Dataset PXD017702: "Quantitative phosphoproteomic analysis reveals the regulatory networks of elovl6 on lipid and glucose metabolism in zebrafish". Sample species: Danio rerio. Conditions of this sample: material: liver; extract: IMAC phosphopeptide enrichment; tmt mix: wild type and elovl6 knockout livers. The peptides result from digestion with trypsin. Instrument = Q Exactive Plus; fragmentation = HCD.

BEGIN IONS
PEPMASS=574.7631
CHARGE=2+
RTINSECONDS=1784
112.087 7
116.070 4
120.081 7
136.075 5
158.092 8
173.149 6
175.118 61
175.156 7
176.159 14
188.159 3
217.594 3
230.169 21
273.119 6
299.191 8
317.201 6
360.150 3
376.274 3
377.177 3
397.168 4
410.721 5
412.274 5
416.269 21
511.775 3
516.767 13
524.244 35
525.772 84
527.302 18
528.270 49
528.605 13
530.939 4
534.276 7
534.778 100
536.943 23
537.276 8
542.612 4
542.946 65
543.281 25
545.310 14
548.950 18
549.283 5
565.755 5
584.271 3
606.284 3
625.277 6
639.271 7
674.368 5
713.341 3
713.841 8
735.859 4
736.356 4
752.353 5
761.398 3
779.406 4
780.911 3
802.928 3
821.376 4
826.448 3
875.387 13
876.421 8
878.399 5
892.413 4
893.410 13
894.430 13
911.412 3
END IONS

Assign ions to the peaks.
112.087 is R-NH3 immonium | 120.081 is F immonium | 158.092 is y1-NH3 | 175.118 is y1 | 230.169 is intact tag | 273.119 is y2-NH3 | 360.150 is y3-NH3 | 377.177 is y3 | 397.168 is b1 | 412.274 is b2-H3PO4 | 524.244 is y4 | 525.772 is prec-H3PO4++ | 527.302 is b3-H3PO4 | 565.755 is prec-H2O++ | 625.277 is b3 | 639.271 is y5 | 674.368 is b4-H3PO4 | 752.353 is y6 | 761.398 is b5-H3PO4 | 876.421 is b6-H3PO4

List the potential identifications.
(+229.16)-S(+79.97)LDFSDR
Confidence in the match: almost certain
Other possibilities: -

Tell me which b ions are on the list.
b1 and b3.

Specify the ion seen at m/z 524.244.
The annotation at m/z 524.244 is y4, which stands for the last 4 residues (FSDR), charge 1+.

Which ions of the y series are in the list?
y1, y3, y4, y5 and y6.

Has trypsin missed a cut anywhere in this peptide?
Zero missed sites.